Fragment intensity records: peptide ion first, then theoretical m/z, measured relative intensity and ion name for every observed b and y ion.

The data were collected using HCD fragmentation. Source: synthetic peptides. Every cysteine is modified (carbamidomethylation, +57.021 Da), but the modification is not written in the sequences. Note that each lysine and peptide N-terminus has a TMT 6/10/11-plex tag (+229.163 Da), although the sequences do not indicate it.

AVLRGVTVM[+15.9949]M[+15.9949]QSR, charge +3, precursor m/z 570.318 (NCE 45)
175.119, 100 = y1
262.151, 20 = y2
269.126, 2 = y4++
301.207, 52 = b1
335.234, 31 = b4++
363.745, 10 = b5++
390.210, 28 = y3
400.276, 87 = b2
413.279, 9 = b6++
463.803, 39 = b7++
513.360, 74 = b3
537.245, 2 = y4
586.855, 8 = b9++
726.482, 3 = b5
825.551, 3 = b6
926.598, 7 = b7

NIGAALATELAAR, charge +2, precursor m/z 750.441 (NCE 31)
175.119, 52 = y1
246.156, 6 = y2
317.193, 7 = y3
344.213, 100 = b1
430.277, 43 = y4
457.297, 63 = b2
514.319, 20 = b3
559.320, 4 = y5
585.356, 23 = b4
656.393, 25 = b5
660.367, 6 = y6
731.405, 14 = y7
769.477, 17 = b6
840.514, 12 = b7
844.489, 9 = y8
915.526, 10 = y9
941.562, 4 = b8
986.563, 6 = y10
1043.584, 35 = y11
1070.604, 11 = b9
1156.668, 12 = y12
1183.688, 3 = b10
1254.725, 3 = b11
1325.763, 2 = b12

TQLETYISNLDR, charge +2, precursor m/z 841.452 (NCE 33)
175.119, 100 = y1
290.146, 4 = y2
331.218, 36 = b1
403.230, 4 = y3
459.276, 33 = b2
517.273, 4 = y4
572.361, 21 = b3
604.305, 11 = y5
701.403, 34 = b4
717.389, 9 = y6
802.451, 28 = b5
880.452, 8 = y7
965.514, 26 = b6
981.500, 19 = y8
1078.598, 18 = b7
1110.543, 17 = y9
1165.630, 6 = b8
1223.627, 15 = y10
1279.673, 6 = b9
1351.685, 15 = y11
1392.757, 2 = b10
1507.784, 22 = b11

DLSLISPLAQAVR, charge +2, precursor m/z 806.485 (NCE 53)
175.119, 38 = y1
274.187, 5 = y2
345.197, 100 = b1
458.281, 32 = b2
473.283, 4 = y4
544.320, 6 = y5
545.313, 69 = b3
657.404, 3 = y6
658.397, 39 = b4
754.457, 4 = y7
771.481, 11 = b5
858.513, 6 = b6

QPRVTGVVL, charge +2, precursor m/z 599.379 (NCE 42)
132.102, 19 = y1
231.170, 37 = y2
330.239, 43 = y3
355.729, 4 = b4++
358.229, 100 = b1
406.253, 7 = b5++
420.769, 22 = y8++
434.764, 65 = b6++
455.282, 4 = b2
484.298, 69 = b7++
533.832, 28 = b8++
611.383, 4 = b3
811.499, 2 = b5
840.530, 37 = y8
868.520, 17 = b6
967.589, 17 = b7
1066.657, 2 = b8

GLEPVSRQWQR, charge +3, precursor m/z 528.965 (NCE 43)
175.119, 35 = y1
287.192, 14 = b1
303.178, 5 = y2
387.212, 1 = y5++
400.276, 38 = b2
430.728, 1 = y6++
480.262, 1 = y7++
484.790, 9 = b7++
489.257, 8 = y3
528.789, 26 = y8++
529.318, 100 = b3
548.819, 5 = b8++
593.310, 1 = y9++
617.315, 10 = y4
626.371, 5 = b4
641.859, 3 = b9++
649.852, 2 = y10++
705.888, 5 = b10++
725.440, 4 = b5
812.472, 1 = b6

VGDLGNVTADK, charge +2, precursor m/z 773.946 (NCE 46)
329.239, 22 = b1
376.276, 55 = y1
386.260, 11 = b2
491.303, 11 = y2
501.287, 100 = b3
562.340, 13 = y3
614.371, 13 = b4
663.387, 15 = y4
671.393, 19 = b5
762.456, 4 = y5
785.435, 44 = b6
884.504, 10 = b7
933.520, 5 = y7
985.552, 5 = b8
1046.604, 5 = y8
1171.616, 5 = b10

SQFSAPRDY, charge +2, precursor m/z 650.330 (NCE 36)
182.081, 8 = y1
297.108, 8 = y2
317.202, 31 = b1
445.261, 41 = b2
453.209, 3 = y3
502.280, 26 = b7++
550.262, 31 = y4
559.793, 55 = b8++
592.329, 38 = b3
621.299, 15 = y5
679.361, 93 = b4
708.331, 24 = y6
750.398, 100 = b5
847.451, 4 = b6
855.400, 29 = y7
983.458, 26 = y8

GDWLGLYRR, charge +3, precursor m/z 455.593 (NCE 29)
175.119, 26 = y1
247.645, 2 = y3++
304.187, 5 = y4++
332.698, 11 = y5++
389.240, 5 = y6++
402.219, 69 = b2
482.280, 100 = y7++
494.283, 9 = y3
539.793, 1 = y8++
588.298, 59 = b3
595.830, 23 = b8++
607.367, 2 = y4
664.389, 17 = y5
701.382, 8 = b4
758.403, 19 = b5
777.473, 2 = y6
871.488, 3 = b6
1034.551, 2 = b7

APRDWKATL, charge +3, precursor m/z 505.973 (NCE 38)
132.102, 26 = y1
233.150, 41 = y2
277.684, 32 = b3++
301.207, 79 = b1
304.187, 6 = y3
335.198, 100 = b4++
424.266, 15 = y5++
428.237, 3 = b5++
608.356, 47 = y8++
661.445, 26 = y4
669.388, 21 = b4
847.524, 29 = y5
855.467, 15 = b5
962.551, 12 = y6

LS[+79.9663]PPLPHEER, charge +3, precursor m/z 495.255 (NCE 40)
175.119, 26 = y1
217.106, 1 = y3++
285.635, 33 = y4++
304.162, 27 = y2
334.162, 30 = y5++
343.254, 12 = b1
433.204, 23 = y3
439.230, 1 = y7++
487.756, 5 = y8++
510.253, 25 = b2
570.263, 31 = y4
607.305, 7 = b3
667.316, 100 = y5
780.400, 7 = y6
817.442, 2 = b5
877.453, 8 = y7

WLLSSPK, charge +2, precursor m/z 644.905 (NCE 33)
376.276, 15 = y1
416.250, 100 = b1
473.328, 97 = y2
529.334, 84 = b2
560.361, 39 = y3
642.418, 69 = b3
647.393, 92 = y4
729.450, 30 = b4
760.477, 61 = y5
816.482, 28 = b5
873.561, 53 = y6